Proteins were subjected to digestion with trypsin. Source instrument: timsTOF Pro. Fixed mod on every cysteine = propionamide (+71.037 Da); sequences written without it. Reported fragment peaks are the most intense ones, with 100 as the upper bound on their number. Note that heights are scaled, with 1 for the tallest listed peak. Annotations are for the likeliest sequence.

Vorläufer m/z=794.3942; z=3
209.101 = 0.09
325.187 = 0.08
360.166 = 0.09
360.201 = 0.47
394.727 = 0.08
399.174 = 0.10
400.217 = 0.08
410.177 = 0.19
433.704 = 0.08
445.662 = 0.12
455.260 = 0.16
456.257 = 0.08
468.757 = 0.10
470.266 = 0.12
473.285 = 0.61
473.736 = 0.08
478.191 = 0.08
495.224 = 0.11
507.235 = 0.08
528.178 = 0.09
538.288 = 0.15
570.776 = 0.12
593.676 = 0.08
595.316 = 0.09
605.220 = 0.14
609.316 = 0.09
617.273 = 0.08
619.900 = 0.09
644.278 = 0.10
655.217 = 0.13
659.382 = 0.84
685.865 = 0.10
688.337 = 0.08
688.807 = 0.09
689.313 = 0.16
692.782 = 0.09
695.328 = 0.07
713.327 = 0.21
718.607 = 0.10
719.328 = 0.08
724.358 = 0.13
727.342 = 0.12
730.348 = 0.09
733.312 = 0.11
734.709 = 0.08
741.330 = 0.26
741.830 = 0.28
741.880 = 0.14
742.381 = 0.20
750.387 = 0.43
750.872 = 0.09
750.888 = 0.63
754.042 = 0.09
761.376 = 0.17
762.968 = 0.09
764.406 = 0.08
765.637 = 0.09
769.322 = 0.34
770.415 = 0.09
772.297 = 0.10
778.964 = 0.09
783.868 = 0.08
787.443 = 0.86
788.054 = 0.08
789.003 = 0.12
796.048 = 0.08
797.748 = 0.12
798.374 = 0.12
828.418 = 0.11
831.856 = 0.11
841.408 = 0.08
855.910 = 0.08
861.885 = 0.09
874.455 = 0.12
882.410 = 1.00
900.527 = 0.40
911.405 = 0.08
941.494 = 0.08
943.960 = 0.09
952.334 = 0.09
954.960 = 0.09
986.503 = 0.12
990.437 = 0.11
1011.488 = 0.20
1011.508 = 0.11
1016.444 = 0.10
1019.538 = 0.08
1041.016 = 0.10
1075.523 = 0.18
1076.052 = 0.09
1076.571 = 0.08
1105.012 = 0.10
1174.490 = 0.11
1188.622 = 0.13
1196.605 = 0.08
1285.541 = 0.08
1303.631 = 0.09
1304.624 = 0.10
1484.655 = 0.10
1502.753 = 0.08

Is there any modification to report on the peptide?
None.

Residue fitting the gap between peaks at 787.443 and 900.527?
The spacing of 113.084 matches leucine or isoleucine (L/I), whose residue mass is 113.084.

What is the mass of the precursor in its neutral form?
The expression (m/z − 1.00728) × 3 evaluates to 2380.161 Da.

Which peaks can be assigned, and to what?
y3 360.201, y4 473.285, y6 659.382, y7 787.443, y8 900.527, y10 1188.622, y11 1303.631, y13++ 750.387, y17++ 986.503, b2 209.101, b4 410.177, b5 507.235, b7 769.322, b8 882.410, b13++ 741.330, b15++ 861.885, b17++ 954.960, b18++ 1011.488, y4-NH3 456.257, y7-NH3 770.415, y13-NH3++ 741.880, b6-NH3 605.220, int. PVDNCL 713.327, b13++ isotope 741.830, y13-NH3++ isotope 742.381, y13++ isotope 750.888, y11 isotope 1304.624

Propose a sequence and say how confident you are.
AHSNPDFLPVDNCLQSVLGQR
Conf.: 0.99

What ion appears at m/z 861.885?
Peak at m/z 861.885, assigned b15++: the first 15 residues (AHSNPDFLPVDNCLQ), charge 2+.

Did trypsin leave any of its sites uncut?
None present.

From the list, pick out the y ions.
y3, y4, y6, y7, y8, y10, y11, y13 and y17.